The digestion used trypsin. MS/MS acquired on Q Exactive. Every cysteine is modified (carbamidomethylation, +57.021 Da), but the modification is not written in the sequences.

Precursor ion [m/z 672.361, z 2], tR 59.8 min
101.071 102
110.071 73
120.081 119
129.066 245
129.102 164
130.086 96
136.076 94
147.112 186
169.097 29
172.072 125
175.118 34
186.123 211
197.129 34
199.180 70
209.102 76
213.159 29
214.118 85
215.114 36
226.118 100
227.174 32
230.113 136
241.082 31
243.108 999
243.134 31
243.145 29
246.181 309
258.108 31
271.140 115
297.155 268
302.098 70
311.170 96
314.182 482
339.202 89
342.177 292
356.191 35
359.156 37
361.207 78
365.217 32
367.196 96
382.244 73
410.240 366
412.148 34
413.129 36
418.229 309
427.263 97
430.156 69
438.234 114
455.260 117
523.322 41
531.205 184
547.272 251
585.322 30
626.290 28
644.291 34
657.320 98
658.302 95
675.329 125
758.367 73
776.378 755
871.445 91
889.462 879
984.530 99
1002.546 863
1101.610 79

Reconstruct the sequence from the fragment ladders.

Neutral precursor mass: 1342.707 Da, from m/z 672.361 at charge 2+.

Reading the y ions from the C-terminus, with water plus a proton (19.018) as the start:
y1 147.112: +128.094 = K
y2 246.181: +99.069 = V
y3 361.207: +115.026 = D
y4 418.229: +57.022 = G
y5 547.272: +129.043 = E
y6 675.329: +128.057 = Q
y7 776.378: +101.049 = T
y8 889.462: +113.084 = L/I
y9 1002.546: +113.084 = L/I
y10 1101.610: +99.064 = V
The last y ion falls 242.10 short of MH+, which corresponds to a gap consistent with N + Q

b series, reading in from the N-terminus, initial value a proton (1.007):
b 129.066: +128.059 = a gap consistent with Q, or A + G
b 243.108: +114.042 = N
b 342.177: +99.069 = V
b 455.260: +113.083 = L/I

Together the steps give (128.059 Da)NVLLTQEGDVK, with each open stretch written as its mass. Each L may be isoleucine.

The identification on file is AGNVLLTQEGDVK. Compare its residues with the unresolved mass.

128.059 Da is AG, whose residues add up to 128.059.
Its calculated mass is 1342.709 Da, and the precursor gives 1342.707.

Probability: 99%
Explained peaks: a_2 at 101.071, b_2 at 129.066, y_1-H2O at 129.102, y_1-NH3 at 130.086, y_1 at 147.112, internal GN at 172.072, internal NV-CO at 186.123, internal LL-CO at 199.180, internal VL at 213.159, internal NV at 214.118, a_3 at 215.114, internal LL at 227.174, internal TQ at 230.113, b_3 at 243.108, y_2 at 246.181, internal QE at 258.108, internal GNV at 271.140, internal EGD at 302.098, a_4 at 314.182, b_4 at 342.177, internal TQE at 359.156, y_3 at 361.207, y_4 at 418.229, a_5 at 427.263, internal QEGD at 430.156, b_5-NH3 at 438.234, b_5 at 455.260, y_5 at 547.272, y_6-H2O at 657.320, y_6-NH3 at 658.302, y_6 at 675.329, y_7-H2O at 758.367, y_7 at 776.378, y_8-H2O at 871.445, y_8 at 889.462, y_9-H2O at 984.530, y_9 at 1002.546, y_10 at 1101.610